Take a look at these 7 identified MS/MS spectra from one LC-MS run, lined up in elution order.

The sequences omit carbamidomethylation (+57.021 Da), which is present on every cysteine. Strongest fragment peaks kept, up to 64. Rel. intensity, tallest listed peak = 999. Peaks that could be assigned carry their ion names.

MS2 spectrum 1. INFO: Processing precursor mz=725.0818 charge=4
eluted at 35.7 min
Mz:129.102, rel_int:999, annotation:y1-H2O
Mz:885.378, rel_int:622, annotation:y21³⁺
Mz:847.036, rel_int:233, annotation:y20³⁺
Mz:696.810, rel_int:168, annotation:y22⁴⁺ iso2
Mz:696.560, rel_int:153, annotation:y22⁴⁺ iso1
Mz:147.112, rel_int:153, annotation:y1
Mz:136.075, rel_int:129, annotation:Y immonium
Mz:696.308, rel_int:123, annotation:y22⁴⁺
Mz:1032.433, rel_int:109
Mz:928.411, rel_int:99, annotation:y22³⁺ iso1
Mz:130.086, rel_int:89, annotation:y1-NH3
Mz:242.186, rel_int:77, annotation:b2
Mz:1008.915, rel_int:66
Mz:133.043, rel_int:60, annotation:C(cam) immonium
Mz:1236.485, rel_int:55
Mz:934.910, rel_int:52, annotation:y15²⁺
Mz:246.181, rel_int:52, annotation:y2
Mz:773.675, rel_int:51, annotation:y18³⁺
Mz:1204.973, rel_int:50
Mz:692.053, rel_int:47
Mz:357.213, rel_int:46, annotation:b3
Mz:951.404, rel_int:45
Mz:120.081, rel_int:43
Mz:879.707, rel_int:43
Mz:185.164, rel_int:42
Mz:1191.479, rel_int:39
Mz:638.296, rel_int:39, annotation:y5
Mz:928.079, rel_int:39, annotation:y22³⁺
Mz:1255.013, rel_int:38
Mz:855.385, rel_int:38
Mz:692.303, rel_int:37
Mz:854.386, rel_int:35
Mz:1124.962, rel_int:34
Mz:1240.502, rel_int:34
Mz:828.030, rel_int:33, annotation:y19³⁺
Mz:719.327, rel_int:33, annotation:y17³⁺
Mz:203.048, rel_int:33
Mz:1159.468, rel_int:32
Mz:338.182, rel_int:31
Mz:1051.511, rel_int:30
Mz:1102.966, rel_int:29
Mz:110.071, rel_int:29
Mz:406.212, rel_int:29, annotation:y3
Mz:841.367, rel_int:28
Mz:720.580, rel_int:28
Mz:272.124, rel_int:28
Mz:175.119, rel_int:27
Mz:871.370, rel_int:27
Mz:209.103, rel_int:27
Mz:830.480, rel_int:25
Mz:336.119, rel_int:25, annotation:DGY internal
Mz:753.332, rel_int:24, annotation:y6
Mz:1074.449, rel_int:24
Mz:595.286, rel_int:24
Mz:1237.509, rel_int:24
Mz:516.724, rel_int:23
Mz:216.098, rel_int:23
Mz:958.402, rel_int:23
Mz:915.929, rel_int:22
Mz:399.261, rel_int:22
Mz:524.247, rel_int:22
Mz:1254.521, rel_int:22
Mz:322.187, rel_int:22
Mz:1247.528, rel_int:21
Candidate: LKDGYYMRPCVLTNCRDDMTCVK as its M+2 isotope (0.99)
Modifications: only the fixed ones
Protein: 4-trimethylaminobutyraldehyde dehydrogenase (ALDH9A1, P49189)
Protein's organism: Homo sapiens
Order not shown by the fragments: M7-R8, P9-D17, M19-T20

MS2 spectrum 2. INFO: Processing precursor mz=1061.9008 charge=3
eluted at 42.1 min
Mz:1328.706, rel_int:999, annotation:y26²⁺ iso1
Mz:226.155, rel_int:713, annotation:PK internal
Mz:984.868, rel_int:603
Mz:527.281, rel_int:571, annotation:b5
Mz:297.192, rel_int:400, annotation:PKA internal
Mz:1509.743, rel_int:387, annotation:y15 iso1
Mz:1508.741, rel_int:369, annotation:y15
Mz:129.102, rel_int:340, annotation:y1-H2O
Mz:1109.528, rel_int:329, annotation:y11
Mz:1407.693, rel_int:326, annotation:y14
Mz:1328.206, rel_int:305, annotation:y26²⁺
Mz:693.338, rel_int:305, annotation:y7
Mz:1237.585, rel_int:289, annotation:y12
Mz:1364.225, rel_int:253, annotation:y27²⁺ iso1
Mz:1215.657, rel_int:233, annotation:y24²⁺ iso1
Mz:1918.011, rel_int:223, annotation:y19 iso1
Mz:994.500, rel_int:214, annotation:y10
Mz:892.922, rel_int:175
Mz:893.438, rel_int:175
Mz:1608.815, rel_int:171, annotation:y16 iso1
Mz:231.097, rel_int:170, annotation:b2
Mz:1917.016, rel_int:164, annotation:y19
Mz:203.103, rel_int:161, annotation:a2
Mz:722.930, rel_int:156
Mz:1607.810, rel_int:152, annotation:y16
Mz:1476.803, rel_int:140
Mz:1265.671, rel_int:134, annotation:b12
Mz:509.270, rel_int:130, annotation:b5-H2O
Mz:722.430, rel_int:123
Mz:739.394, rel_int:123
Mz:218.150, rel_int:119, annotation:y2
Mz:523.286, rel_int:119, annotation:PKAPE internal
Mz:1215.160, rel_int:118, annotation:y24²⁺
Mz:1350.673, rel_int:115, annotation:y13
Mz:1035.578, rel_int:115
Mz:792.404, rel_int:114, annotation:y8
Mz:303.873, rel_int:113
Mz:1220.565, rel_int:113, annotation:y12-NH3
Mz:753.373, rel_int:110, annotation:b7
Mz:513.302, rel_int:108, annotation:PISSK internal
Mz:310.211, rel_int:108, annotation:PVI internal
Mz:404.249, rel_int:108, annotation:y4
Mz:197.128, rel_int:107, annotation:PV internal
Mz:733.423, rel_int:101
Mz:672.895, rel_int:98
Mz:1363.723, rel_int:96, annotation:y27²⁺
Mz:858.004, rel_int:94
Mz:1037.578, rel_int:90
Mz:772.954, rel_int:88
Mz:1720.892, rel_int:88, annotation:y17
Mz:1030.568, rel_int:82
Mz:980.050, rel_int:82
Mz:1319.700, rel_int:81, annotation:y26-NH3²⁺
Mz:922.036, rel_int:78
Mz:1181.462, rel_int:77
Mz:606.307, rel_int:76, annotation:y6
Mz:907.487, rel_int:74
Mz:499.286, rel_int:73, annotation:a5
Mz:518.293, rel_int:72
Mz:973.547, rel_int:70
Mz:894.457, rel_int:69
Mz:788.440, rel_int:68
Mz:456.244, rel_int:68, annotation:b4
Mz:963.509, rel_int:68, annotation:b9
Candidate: TEPKAPEPISSKPVIVTGLQDTTVSSDSVAK as its M+2 isotope (0.99)
Modifications: none
Protein: Titin (TTN, Q8WZ42)
Protein's organism: Homo sapiens
Order not shown by the fragments: T1-E2, P3-K4, P6-E7, P8-I9, S10-K12, P13-V14, S26-D27, S28-V29, A30-K31

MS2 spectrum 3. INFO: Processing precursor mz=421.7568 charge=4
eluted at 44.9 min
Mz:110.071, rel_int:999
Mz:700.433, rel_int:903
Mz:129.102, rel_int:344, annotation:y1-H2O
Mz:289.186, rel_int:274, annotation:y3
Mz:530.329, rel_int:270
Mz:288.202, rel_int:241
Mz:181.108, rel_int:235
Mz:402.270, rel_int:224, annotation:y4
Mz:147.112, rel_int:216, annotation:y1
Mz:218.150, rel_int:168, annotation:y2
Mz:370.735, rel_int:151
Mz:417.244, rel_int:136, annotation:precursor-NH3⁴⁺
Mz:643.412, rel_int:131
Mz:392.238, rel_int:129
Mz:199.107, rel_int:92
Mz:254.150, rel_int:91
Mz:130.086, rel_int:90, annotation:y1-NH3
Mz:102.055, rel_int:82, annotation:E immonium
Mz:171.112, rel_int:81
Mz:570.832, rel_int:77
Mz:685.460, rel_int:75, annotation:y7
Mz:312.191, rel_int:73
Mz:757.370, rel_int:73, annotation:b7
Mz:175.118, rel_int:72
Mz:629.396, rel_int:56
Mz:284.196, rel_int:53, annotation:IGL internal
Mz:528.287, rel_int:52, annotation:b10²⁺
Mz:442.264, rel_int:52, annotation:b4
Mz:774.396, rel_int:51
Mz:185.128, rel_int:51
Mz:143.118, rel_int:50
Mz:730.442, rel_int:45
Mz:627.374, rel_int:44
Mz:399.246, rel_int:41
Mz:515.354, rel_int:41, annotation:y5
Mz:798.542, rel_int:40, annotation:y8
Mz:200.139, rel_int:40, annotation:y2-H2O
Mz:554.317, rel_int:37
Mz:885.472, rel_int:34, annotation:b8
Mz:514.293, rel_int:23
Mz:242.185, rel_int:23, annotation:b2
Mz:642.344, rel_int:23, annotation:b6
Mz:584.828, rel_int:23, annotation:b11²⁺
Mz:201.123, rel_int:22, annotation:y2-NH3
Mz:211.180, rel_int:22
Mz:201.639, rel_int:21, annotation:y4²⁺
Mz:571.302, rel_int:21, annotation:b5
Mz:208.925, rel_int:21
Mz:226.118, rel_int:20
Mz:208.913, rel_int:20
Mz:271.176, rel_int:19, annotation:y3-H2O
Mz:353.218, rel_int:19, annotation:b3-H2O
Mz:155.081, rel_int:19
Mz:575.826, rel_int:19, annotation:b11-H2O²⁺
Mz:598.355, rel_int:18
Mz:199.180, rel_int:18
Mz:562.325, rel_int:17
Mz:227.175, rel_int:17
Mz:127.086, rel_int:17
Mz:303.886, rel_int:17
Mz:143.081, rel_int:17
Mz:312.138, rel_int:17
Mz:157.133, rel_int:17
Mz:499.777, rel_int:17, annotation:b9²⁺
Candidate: KLEAEADKIGLLLAAK as its M+1 isotope (0.99)
Modifications: none
Protein: Metalloendopeptidase OMA1, mitochondrial (OMA1, Q96E52)
Protein's organism: Homo sapiens
Order not shown by the fragments: K1-L2, E3-A4

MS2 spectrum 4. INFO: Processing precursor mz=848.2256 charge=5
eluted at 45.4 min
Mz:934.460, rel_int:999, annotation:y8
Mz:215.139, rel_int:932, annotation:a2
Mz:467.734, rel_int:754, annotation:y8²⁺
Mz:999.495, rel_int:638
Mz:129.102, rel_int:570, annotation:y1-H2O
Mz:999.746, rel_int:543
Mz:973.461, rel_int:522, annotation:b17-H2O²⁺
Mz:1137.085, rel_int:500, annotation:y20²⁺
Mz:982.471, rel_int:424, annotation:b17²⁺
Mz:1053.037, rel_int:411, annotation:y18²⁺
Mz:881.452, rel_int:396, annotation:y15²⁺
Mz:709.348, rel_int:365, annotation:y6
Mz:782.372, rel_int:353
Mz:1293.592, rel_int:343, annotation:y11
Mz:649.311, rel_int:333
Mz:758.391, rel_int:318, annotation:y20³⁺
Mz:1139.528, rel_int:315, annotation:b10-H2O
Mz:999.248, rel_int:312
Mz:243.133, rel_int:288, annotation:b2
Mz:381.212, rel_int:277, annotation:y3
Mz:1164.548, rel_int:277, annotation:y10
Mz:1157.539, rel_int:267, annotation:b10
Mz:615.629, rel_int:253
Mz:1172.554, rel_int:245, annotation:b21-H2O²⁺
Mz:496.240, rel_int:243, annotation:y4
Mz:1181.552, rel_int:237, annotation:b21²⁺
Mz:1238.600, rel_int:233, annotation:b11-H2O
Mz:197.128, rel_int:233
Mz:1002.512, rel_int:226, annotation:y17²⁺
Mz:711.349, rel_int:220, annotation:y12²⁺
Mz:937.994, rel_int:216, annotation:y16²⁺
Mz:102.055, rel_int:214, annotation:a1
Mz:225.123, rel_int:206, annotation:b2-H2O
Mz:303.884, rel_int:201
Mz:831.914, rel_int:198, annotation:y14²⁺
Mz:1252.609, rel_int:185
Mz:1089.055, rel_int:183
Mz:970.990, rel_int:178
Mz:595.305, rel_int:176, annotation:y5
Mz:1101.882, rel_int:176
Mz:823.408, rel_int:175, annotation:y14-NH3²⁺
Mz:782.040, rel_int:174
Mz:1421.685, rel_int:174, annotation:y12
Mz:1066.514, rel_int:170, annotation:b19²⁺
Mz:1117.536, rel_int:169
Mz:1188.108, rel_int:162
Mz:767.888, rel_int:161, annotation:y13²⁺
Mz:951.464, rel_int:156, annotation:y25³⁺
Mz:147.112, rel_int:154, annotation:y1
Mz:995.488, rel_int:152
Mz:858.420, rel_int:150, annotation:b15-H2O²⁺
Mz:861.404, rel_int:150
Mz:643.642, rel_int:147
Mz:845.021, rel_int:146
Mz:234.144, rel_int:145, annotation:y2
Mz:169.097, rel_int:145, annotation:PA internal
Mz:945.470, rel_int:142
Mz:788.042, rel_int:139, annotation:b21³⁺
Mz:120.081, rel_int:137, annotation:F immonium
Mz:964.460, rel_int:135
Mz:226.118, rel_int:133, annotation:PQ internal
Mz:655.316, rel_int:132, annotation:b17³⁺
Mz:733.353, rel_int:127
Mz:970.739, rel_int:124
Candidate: ELDTAIRENDVKPDHETPATEIVQLKETEPQNVDFSK as its M+1 isotope (0.99)
Modifications: none
Protein: Pleckstrin homology domain-containing family A member 5 (PLEKHA5, Q9HAU0)
Protein's organism: Homo sapiens
Order not shown by the fragments: E1-L2, D3-D10, V11-K12, P13-T17, P18-A19, T28-E29, P30-Q31

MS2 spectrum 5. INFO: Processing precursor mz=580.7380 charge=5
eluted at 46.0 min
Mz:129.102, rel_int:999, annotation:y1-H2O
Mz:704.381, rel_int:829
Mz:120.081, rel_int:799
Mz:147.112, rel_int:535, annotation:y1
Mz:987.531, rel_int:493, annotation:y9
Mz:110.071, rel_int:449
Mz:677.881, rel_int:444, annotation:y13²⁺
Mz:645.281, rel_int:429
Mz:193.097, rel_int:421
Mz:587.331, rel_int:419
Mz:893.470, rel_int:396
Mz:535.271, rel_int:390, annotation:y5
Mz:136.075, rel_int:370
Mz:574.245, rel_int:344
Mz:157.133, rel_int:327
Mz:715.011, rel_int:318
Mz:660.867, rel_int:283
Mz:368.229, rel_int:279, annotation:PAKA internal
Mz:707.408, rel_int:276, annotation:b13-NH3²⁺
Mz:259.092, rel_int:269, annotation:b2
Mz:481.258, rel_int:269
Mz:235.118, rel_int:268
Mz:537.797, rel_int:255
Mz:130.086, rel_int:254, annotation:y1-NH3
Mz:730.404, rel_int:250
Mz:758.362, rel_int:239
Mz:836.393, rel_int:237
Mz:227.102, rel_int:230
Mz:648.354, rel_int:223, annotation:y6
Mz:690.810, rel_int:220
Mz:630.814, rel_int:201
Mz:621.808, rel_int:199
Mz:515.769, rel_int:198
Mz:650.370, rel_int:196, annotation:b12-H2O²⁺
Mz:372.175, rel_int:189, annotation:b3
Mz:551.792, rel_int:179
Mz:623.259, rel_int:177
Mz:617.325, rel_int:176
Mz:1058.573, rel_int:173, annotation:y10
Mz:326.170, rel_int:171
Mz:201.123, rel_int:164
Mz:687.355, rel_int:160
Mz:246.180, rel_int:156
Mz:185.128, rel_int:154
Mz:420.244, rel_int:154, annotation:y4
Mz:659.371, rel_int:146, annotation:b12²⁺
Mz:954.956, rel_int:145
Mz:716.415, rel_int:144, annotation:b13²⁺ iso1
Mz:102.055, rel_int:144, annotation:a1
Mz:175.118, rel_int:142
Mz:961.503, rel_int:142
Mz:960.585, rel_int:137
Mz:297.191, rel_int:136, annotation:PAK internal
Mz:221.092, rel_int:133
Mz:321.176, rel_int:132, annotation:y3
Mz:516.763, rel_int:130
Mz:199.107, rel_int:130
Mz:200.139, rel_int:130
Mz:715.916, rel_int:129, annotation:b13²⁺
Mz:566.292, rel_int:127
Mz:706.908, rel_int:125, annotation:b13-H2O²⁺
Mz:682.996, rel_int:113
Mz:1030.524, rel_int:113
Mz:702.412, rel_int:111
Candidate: EEIVKKPPPPTTLIPAKAPEIIDVSSK as its M+2 isotope (0.90)
Modifications: none
Protein: Titin (TTN, Q8WZ42)
Protein's organism: Homo sapiens
Order not shown by the fragments: V4-T12, P15-K17, P19-I21

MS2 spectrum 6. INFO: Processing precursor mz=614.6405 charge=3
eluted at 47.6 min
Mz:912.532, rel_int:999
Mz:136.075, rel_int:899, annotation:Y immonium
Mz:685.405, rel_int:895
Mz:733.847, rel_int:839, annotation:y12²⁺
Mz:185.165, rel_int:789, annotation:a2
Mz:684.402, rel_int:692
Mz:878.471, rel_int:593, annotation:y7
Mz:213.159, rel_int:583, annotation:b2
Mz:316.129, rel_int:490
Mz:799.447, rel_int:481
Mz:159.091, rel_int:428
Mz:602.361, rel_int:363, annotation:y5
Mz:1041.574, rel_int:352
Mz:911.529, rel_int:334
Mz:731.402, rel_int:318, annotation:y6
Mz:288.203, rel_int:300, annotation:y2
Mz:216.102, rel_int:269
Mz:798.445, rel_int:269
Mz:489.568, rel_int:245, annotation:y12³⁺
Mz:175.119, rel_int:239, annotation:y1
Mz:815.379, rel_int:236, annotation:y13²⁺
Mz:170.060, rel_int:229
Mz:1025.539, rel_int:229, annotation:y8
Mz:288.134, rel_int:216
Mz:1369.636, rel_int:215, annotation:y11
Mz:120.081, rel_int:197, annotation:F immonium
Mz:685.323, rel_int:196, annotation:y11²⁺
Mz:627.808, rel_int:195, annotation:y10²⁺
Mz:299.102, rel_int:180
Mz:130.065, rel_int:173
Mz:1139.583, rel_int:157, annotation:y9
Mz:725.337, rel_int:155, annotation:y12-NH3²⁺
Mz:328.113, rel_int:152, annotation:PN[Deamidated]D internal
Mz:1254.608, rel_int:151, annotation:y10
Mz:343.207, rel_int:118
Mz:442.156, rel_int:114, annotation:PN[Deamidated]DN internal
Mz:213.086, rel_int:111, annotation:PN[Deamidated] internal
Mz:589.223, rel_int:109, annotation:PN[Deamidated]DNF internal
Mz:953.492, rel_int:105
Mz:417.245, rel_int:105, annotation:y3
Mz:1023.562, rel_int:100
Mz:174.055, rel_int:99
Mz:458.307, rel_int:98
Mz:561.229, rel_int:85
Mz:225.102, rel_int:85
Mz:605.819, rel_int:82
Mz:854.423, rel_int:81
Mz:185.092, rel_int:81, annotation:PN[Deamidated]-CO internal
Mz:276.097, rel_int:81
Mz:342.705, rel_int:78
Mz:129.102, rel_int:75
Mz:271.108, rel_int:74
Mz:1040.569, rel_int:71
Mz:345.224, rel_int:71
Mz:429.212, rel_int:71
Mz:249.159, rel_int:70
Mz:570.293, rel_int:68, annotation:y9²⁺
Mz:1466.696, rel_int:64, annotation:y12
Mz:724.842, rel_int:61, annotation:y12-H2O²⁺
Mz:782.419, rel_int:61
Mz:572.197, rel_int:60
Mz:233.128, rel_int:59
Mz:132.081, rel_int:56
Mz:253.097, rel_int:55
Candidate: VLYPN[Deamidated]DNFFEGKELR (0.99)
Modifications: deamidation on N5
Order not shown by the fragments: V1-L2, G11-K12

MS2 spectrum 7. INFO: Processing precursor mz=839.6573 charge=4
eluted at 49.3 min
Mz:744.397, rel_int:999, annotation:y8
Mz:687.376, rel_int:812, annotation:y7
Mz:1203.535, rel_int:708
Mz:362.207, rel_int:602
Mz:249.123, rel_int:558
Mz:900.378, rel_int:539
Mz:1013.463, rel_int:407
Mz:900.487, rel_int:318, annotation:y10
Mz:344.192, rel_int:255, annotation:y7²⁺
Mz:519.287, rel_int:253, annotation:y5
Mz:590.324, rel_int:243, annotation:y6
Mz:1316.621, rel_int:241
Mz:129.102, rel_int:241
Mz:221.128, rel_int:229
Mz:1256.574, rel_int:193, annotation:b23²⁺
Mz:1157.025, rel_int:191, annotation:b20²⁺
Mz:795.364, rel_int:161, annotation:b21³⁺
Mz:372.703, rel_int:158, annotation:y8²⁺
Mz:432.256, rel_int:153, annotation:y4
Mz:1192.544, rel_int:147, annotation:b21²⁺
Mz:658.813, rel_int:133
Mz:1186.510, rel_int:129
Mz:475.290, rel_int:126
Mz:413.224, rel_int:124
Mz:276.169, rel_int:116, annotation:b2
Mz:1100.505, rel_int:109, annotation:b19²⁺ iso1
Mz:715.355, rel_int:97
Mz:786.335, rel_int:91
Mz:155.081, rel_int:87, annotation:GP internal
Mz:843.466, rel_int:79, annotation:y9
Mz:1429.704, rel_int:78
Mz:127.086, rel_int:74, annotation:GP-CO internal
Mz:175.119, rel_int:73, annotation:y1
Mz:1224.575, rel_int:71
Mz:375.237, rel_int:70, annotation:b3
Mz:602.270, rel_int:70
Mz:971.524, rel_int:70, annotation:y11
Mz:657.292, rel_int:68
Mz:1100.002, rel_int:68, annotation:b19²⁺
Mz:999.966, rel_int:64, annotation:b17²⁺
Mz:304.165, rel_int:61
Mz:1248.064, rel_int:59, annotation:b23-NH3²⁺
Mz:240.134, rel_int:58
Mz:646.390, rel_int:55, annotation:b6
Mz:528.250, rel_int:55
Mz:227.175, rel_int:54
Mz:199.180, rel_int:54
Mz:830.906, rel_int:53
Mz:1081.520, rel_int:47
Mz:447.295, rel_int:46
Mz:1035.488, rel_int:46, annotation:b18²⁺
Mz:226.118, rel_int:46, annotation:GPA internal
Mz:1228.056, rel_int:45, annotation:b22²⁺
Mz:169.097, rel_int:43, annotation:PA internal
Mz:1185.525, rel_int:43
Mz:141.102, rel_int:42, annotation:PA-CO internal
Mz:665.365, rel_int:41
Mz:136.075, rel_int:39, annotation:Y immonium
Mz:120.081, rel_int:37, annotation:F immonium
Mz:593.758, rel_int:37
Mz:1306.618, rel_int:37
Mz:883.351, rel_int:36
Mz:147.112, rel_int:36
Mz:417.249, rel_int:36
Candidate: FKVTGLTEGNEYEFHVM[Oxidation]AENAAGVGPASGISR as its M+1 isotope (0.98)
Modifications: oxidation on M17
Protein: Titin (TTN, Q8WZ42)
Protein's organism: Homo sapiens
Order not shown by the fragments: F1-K2, T4-L6, T7-M17, G29-S31

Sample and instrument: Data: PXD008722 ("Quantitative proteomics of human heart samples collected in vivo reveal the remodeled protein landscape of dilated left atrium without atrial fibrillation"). Taxonomy: Homo sapiens. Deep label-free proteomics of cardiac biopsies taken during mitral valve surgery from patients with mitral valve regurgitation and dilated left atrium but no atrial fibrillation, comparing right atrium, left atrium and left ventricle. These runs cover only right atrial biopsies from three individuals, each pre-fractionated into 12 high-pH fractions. Conditions of this sample: material: right atrium biopsy; clinical group: mitral valve regurgitation; fraction: 2. Proteins were subjected to digestion with trypsin. For these measurements the instrument was Q Exactive and fragmentation was done by HCD.